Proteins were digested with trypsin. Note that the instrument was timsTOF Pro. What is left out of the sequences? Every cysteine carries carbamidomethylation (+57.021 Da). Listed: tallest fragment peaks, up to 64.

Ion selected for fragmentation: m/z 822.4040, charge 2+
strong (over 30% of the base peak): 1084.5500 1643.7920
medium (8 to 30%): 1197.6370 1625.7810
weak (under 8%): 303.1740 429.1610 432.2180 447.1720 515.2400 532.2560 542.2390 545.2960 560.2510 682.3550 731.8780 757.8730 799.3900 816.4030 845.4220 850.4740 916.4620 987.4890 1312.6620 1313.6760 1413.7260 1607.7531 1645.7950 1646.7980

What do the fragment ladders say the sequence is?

A precursor at m/z 822.4040 with charge 2+ means a neutral mass of 1642.793 Da.

Stepping through the y ions from the C-terminus, beginning from water plus a proton (19.018):
y2 303.1740: +284.1562 = perhaps Q + R (order unknown)
y3 432.2180: +129.0440 = E
y4 545.2960: +113.0780 = L/I
y5 682.3550: +137.0590 = H
y6 845.4220: +163.0670 = Y
y7 916.4620: +71.0400 = A
y8 987.4890: +71.0270 = A
y9 1084.5500: +97.0610 = P
y10 1197.6370: +113.0870 = L/I
y11 1312.6620: +115.0250 = D
y12 1413.7260: +101.0640 = T
Delta (MH+ - last y): 230.07 = perhaps E + T (order unknown)

b series, read from the N-terminus, starting from a proton (1.007):
b 447.1720: +446.1647 = a stretch that the mass alone does not identify
b 560.2510: +113.0790 = L/I
b 799.3900: +239.1390 = a stretch that the mass alone does not identify

These steps get as far as [230.07 Da]TDLPAAYHLE[284.1562 Da], leaving the gaps open. L stands for leucine or isoleucine, which have the same mass.

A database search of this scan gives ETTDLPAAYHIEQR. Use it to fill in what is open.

230.07 = ET (calculated 230.090)
284.1562 = QR (calculated 284.160)
Calculated mass 1642.795 Da; observed 1642.793 Da.

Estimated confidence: 99%
Assignments:
303.1740	y2
432.2180	y3
545.2960	y4
682.3550	y5
845.4220	y6
916.4620	y7
987.4890	y8
1084.5500	y9
1197.6370	y10
1312.6620	y11
1413.7260	y12
757.8730	y13^2
447.1720	b4
560.2510	b5
799.3900	b8
429.1610	b4-18
542.2390	b5-18
532.2560	a5
1643.7920	prec
1313.6760	y11 13C